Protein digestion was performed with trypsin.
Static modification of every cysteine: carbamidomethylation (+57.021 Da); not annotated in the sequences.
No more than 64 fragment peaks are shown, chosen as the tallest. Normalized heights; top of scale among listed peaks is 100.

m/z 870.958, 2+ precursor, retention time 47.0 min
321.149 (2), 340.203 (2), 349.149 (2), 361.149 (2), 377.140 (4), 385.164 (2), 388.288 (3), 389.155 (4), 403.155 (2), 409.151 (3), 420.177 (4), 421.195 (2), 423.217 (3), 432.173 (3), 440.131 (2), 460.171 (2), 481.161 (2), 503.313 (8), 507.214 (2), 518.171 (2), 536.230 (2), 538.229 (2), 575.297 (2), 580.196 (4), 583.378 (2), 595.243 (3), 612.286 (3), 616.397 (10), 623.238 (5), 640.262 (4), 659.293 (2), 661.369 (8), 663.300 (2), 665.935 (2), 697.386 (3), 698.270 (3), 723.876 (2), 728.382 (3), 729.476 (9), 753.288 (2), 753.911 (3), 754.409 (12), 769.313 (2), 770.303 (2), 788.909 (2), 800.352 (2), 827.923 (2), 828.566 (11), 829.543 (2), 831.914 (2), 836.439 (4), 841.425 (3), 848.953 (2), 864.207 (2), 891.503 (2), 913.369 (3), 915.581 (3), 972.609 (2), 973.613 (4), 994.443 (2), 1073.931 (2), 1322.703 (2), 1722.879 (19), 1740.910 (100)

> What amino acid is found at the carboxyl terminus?
Lysine [K].

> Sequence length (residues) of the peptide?
A total of 16 residues.

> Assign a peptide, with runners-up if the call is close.
AYNAGYEGSVIIDKLK
Chance of being right: 0.99

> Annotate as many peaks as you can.
precursor 1740.910, y7 828.566, y5 616.397, y6 729.476, y4 503.313, y12²⁺ 661.369, b6-NH3 623.238, b6 640.262, b9 913.369, y3 388.288, y14²⁺ 753.911, y8 915.581, b3 349.149, y9 972.609, b15-H2O²⁺ 788.909, b5-NH3 460.171, a3 321.149, b4-NH3 403.155, b7 769.313, b10-H2O 994.443

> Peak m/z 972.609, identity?
At m/z 972.609: y9, corresponding to the last 9 residues (GSVIIDKLK), charge 1+.

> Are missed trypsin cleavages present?
The number of missed sites is 1: after K14.

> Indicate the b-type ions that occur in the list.
b3, b6, b7 and b9.

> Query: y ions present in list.
y3, y4, y5, y6, y7, y8, y9, y12 and y14.